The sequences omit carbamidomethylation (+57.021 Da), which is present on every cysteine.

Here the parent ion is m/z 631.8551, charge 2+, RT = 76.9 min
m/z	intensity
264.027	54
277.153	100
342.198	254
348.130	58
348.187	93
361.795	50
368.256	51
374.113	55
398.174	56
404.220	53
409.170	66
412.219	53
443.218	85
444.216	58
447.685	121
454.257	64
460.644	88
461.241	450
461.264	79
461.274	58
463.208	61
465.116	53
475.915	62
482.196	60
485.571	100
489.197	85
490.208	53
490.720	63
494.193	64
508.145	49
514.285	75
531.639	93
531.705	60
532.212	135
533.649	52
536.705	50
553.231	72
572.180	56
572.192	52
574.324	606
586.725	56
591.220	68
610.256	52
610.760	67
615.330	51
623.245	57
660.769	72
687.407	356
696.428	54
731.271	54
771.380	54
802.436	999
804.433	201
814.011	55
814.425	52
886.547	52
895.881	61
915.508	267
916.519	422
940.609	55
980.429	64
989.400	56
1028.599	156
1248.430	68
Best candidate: SFLLDLLGATGR
Certainty: very strong
Could also be: none in contention
Formula: C57H95N15O17 | Cleavages seen: 7 of 11
Interpreted peaks: 342.198 int. LLD, 348.187 b3+, 404.220 y4+, 444.216 y5-NH3+, 461.241 y5+, 461.274 b4+, 574.324 y6+, 687.407 y7+, 802.436 y8+, 915.508 y9+, 1028.599 y10+

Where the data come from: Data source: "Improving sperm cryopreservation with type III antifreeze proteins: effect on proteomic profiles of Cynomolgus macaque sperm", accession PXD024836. Sample details: organism: Macaca fascicularis; material: sperm. Peptides were generated by digestion with trypsin. The peptides were measured on timsTOF Pro.